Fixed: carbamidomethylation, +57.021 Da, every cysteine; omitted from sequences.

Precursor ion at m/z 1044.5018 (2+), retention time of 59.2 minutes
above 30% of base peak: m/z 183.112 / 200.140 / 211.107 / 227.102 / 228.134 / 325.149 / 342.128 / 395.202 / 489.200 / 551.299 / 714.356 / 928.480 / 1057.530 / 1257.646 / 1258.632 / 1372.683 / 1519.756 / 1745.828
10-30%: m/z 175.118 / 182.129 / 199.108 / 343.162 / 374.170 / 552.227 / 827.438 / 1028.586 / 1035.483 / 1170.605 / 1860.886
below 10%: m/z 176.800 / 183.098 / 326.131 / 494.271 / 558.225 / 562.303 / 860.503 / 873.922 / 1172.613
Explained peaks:
y1+ +R: 175.118
y3+ +GY: 395.202
y4+ +V: 494.271
y5+ +G: 551.299
y6+ +Y: 714.356
y7+ +L: 827.438
y8+ +T: 928.480
y9+ +E: 1057.530
y10+ +I: 1170.605
y11+ +S: 1257.646
y12+ +D: 1372.683
y13+ +F: 1519.756
y15+ +PE: 1745.828
y16+ +D: 1860.886
b2+ +QV: 228.134
b3+ +D: 343.162
b2-NH3+: 211.107
b3-H2O+: 325.149
b3-NH3+: 326.131
b5-NH3+: 552.227
a2+: 200.140
p-H2O++: 1035.483
int. PE-CO: 199.108
int. PE: 227.102
int. DPE: 342.128
int. PEF: 374.170
int. DPEF: 489.200
Shortlist: {"QVDPEFDSIETLYGVGYR": "secure"}
Modifications: none; Molecular formula: C94H138N22O32; Calculated mass: 2086.9848 Da; Intensity explained: 85%; Protein: Two-component response regulator chvI (chvI, A0A0H3C437); Species: Caulobacter vibrioides; Precursor neutral mass: 2086.989 Da

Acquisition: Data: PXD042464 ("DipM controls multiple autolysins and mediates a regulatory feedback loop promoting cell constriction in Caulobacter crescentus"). Sampled organism(s): Caulobacter vibrioides. Conditions of this sample: strain: NA1000 derivative; material: cells; extract: anti-FLAG co-immunoprecipitation after formaldehyde crosslinking. The digesting enzyme was trypsin. The peptide ions were fragmented by HCD; the mass spectrometer was Q Exactive Plus.